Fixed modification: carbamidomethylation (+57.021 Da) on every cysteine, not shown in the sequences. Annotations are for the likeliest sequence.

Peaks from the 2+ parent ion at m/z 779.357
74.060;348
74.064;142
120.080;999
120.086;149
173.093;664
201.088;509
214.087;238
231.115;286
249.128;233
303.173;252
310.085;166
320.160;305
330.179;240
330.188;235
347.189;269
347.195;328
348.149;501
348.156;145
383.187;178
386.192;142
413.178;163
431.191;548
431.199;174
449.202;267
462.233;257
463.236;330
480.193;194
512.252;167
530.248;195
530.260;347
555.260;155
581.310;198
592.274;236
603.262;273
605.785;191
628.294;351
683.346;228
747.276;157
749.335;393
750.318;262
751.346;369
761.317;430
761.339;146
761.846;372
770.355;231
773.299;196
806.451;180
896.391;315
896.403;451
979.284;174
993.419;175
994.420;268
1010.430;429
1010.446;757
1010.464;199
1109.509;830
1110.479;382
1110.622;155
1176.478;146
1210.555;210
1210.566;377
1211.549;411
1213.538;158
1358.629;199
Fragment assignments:
ion	m/z
y3	347.195
y7	749.335
y8	896.403
y9	1010.446
y10	1109.509
y10 2+	555.260
y11	1210.555
y11 2+	605.785
b2	201.088
b3	348.156
b4	449.202
y9-NH3	993.419
b4-H2O	431.191
b5-H2O	530.260
a2	173.093
a3	320.160
parent-H2O 2+	770.355
FTVN internal	462.233
imm T	74.060
imm F	120.080
Match: EAFTVNFGDTEEAK
How sure: 0.99
PTMs: none
Molecular formula: C68H100N16O26
Share of listed intensity explained: 43%
Protein: Alpha-1-antitrypsin (SERPINA1, P01009)
Position in protein: 165-178
Neutral mass: 1556.699 Da
Order not fixed by the main ion series: E1-A2, G8-E11, E12-K14

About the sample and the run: The sample under study is from Homo sapiens. Recorded for this sample: run type: pooled QC; method: iterative MS/MS, 8 µl injection, HSA/immunoglobulin depleted. Protease for the digest: trypsin. These are CID spectra.